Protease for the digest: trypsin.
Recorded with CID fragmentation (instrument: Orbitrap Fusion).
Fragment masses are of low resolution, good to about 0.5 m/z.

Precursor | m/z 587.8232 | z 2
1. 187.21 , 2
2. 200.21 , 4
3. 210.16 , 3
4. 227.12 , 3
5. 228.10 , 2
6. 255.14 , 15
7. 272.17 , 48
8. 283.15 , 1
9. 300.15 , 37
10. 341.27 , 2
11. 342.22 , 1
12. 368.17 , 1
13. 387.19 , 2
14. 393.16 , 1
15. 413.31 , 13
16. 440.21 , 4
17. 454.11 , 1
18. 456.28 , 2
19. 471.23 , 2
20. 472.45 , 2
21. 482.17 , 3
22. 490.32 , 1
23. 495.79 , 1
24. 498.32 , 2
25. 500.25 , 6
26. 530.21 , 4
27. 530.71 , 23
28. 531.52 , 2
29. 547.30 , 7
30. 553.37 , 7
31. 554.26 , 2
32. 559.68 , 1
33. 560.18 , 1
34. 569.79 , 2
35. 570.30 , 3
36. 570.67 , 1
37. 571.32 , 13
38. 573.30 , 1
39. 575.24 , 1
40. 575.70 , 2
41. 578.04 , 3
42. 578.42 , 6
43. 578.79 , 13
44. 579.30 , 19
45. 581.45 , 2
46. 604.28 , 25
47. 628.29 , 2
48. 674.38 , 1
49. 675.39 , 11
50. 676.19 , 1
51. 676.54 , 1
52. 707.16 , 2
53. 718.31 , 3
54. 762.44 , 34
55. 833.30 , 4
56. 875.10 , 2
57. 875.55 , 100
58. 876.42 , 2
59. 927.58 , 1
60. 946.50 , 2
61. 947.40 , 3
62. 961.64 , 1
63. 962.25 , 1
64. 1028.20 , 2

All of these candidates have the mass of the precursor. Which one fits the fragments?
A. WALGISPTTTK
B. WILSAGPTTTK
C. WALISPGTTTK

B.

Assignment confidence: confident
Assigned peaks: 547.30 [y5], 604.28 [y6], 675.39 [y7], 762.44 [y8], 875.55 [y9], 300.15 [b2], 413.31 [b3], 500.25 [b4], 571.32 [b5], 628.29 [b6], 530.21 [y5-NH3], 482.17 [b4-H2O], 553.37 [b5-H2O], 272.17 [a2], 578.79 [parent-H2O^2+], 554.26 [b5-H2O iso1], 676.19 [y7 iso1], 876.42 [y9 iso1]